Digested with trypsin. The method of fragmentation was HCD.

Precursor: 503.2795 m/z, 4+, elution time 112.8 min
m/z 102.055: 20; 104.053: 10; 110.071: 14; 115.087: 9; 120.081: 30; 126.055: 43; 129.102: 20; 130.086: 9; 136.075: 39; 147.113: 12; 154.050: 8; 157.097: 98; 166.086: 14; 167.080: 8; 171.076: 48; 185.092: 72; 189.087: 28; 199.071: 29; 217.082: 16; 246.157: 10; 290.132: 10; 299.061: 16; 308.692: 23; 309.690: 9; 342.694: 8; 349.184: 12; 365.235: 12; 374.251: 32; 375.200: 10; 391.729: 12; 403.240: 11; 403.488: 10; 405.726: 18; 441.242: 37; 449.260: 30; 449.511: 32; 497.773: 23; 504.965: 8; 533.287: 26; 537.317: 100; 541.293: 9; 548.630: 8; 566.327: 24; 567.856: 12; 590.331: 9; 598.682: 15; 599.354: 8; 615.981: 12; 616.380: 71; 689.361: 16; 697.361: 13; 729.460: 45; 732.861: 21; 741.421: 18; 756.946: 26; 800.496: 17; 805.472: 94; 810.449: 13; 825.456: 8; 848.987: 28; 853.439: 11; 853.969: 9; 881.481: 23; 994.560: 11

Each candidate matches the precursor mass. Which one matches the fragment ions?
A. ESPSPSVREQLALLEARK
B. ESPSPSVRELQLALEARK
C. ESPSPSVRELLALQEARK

A, ESPSPSVREQLALLEARK.

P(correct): 0.99
Annotated peaks: y(1) 147.113 | y(3) 374.251 | y(5) 616.380 | y(5)++ 308.692 | y(6) 729.460 | y(6)++ 365.235 | y(7) 800.496 | y(13)++ 756.946 | y(13)+++ 504.965 | y(14)++ 805.472 | y(14)+++ 537.317 | y(15)++ 848.987 | y(15)+++ 566.327 | y(16)+++ 598.682 | y(16)++++ 449.260 | b(2) 217.082 | y(1)-H2O 129.102 | y(1)-NH3 130.086 | y(5)-NH3 599.354 | b(2)-H2O 199.071 | a(1) 102.055 | a(2) 189.087 | int SP-CO 157.097 | int SP-H2O 167.080 | int SP 185.092 | int PSVREQ 697.361 | y(16)++++ iso1 449.511